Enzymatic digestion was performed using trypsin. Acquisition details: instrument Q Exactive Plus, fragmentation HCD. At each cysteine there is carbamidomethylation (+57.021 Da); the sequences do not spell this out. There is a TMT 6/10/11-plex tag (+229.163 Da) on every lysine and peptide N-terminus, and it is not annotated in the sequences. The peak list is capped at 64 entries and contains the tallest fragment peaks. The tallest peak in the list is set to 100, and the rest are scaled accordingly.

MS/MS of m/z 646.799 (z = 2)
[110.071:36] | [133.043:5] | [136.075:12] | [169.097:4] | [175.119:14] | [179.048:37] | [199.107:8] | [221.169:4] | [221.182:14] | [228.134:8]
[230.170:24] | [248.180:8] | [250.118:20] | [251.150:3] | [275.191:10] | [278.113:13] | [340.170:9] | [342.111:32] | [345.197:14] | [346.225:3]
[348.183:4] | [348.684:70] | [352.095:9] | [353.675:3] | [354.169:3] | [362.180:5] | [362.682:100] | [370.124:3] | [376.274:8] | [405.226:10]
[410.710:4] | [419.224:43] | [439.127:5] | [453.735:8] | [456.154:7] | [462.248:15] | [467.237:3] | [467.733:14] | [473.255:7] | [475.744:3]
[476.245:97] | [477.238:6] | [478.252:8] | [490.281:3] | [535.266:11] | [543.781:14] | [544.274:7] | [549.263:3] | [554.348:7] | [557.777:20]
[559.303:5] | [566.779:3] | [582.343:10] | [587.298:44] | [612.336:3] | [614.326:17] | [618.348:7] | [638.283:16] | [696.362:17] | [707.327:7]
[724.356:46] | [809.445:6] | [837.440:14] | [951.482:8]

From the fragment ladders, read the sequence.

Precursor m/z = 646.799, charge = 2+, neutral mass = 1291.583 Da.

Start at 19.018 (water plus a proton) and follow the y series from the C-terminus:
y1 179.048: +160.030 = C(+57.02)
y2 342.111: +163.063 = Y
y3 456.154: +114.043 = N
Remainder from the last y ion to MH+: 836.44 = a stretch that the mass alone does not identify

The b-ion series, read from the N-terminus, with a start of 1.007 (one proton):
b1 345.197: +344.190 = D with the terminal +229.16
b2 473.255: +128.058 = Q
b3 587.298: +114.043 = N
b4 724.356: +137.058 = H
b5 837.440: +113.084 = L/I
b6 951.482: +114.042 = N
Subtracting water and the last b ion from MH+: 323.10 = possibly C(+57.02) + Y (order not shown)

Peptide matched to the spectrum: DQNHLNYC, computed mass 1291.582 Da. Note that the steps do not separate L from I.

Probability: 99%
Annotation: H immonium 110.071, C(cam) immonium 133.043, Y immonium 136.075, y1 179.048, int. LN 228.134, intact tag 230.170, int. NY-CO 250.118, int. HL 251.150, int. NY 278.113, y2 342.111, b1 345.197, b4-H2O++ 353.675, b4-NH3++ 354.169, b4++ 362.682, b5-NH3++ 410.710, b5++ 419.224, y3-NH3 439.127, y3 456.154, b6-H2O++ 467.237, b6-NH3++ 467.733, b2 473.255, b6++ 476.245, b7-NH3++ 549.263, b7++ 557.777, a3 559.303, b3 587.298, p-NH3++ 638.283, a4 696.362, b4-NH3 707.327, b4 724.356, a5 809.445, b5 837.440, b6 951.482